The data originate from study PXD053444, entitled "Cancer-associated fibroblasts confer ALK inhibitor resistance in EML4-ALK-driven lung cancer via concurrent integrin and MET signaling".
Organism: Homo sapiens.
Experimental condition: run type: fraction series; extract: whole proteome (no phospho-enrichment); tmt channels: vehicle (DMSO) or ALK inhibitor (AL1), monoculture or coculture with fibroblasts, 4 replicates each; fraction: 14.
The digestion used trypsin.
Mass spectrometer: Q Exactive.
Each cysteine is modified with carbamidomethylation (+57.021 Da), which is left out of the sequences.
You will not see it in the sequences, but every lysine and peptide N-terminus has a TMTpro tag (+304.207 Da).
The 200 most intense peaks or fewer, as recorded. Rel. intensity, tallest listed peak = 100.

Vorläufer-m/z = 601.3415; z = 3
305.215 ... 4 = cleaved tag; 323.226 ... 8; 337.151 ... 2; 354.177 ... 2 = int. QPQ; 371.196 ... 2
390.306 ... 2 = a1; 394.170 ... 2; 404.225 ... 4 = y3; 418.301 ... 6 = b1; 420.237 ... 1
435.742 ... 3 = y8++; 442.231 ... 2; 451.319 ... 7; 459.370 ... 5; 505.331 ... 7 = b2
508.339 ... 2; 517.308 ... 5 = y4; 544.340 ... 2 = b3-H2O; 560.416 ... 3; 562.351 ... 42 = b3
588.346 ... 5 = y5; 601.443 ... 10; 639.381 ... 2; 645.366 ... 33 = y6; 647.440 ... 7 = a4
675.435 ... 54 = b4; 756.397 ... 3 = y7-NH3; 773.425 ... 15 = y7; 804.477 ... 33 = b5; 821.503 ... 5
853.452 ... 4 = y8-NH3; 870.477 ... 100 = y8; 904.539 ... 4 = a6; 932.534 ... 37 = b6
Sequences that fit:
#1 LSGLEQPQGALQTR [0.99]
Mods: only the fixed ones
Molecular formula: C71[13C]7H133N21[15N]2O25
Intensity explained: 88%
Backbone bonds with an ion: 11 of 13
From protein: WD repeat-containing protein 74 (WDR74, Q6RFH5)
Position in protein: 360-373
Precursor neutral mass: 1801.003 Da
Stretches of unproven order: Q12-R14